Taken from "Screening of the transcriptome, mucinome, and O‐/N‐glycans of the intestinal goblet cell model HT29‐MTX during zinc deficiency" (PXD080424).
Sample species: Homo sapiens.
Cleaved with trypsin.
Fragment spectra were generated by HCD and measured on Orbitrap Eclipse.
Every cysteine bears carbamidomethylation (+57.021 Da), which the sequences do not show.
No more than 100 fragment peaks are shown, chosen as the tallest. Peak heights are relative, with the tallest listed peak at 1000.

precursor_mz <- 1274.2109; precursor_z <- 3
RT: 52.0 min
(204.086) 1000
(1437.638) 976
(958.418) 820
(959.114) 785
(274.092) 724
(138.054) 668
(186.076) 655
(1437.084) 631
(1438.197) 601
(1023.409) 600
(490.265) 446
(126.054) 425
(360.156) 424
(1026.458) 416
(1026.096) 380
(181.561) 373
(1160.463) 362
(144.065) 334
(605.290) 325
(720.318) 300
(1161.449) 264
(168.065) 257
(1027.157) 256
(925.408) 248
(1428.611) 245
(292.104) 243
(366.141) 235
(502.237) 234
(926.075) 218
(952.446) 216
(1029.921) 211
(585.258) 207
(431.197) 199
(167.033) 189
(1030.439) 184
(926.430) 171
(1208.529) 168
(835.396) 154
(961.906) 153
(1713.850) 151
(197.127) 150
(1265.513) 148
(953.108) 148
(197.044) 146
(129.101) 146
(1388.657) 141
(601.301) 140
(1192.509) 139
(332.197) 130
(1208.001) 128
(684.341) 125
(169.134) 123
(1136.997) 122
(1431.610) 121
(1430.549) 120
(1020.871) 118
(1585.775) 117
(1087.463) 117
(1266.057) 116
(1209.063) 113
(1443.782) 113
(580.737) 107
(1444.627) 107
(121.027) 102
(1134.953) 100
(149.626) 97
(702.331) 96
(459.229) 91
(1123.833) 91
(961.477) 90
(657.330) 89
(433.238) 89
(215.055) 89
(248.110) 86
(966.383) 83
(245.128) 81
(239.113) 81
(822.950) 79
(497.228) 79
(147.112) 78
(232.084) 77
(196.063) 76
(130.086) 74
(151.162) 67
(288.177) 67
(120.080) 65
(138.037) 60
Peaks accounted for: y1 +K (147.112) | y3 +GQ (332.197) | y4 +T (433.238) | y5 +G (490.265) | y6 +D (605.290) | y7 +D (720.318) | y9 +MD (966.383) | y10 +G (1023.409) | y11 +H (1160.463) | y11^2 (580.737) | y20^2 (1029.921) | y22^2 +TL (1136.997) | y27^3 (925.408) | b2 +VP (197.127) | b4 +FD (459.229) | b6 +AA (601.301) | b16 (1585.775) | b17 +Q (1713.850) | b23^2 (1192.509) | y1-18 (129.101) | y1-17 (130.086) | b7-18 (684.341) | a2 (169.134) | ox HexNAc fragment (138.054) | ox HexNAc fragment (144.065) | ox HexNAc-2H2O (168.065) | ox HexNAc-H2O (186.076) | ox HexNAc (204.086) | ox NeuAc-H2O (274.092) | ox NeuAc (292.104) | ox HexHexNAc (366.141) | Y0^3 (958.418) | internal HT (239.113) | internal PF (245.128) | internal PFD (360.156) | Imm-F (120.080)
Best hit: VPFDAATLHTSTAMAAQHGMDDDGTGQK and O-linked sugar of composition HexNAc1Hex1NeuAc2 (+947.323 Da), position not fixed by the fragments, 0.90